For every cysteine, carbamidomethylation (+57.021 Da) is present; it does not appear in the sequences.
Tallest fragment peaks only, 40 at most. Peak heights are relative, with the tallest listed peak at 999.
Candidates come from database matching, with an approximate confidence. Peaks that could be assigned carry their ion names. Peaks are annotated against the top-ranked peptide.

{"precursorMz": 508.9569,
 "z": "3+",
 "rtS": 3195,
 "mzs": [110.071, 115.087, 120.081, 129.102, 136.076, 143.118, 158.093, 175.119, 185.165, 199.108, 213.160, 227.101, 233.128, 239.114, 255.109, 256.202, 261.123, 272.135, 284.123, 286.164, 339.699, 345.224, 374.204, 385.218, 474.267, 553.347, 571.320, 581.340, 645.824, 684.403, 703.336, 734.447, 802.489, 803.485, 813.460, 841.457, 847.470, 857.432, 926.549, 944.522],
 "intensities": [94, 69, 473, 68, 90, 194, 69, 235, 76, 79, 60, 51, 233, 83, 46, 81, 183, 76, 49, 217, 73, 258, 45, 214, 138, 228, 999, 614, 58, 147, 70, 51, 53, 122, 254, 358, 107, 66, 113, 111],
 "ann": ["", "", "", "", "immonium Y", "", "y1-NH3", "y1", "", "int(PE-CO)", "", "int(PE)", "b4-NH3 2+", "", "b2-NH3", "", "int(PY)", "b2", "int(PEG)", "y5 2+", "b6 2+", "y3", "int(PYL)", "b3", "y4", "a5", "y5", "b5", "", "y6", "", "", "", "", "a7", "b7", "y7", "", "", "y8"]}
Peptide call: DRLPVPYLPEGLR (confident, 99%)
Mods: none; Chemical formula: C70H113N19O19; Calculated mass: 1523.8460 Da; Error: +1.9 ppm; Intensity explained: 74%; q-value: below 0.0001; Measured neutral mass: 1523.849 Da; Residues whose order the peaks leave open: D1-R2, P4-V5, G11-L12

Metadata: The material is from Streptomyces peucetius subsp. caesius. The peptides come from proteins digested with trypsin. Tandem mass spectra were obtained on Q Exactive HF by means of HCD fragmentation.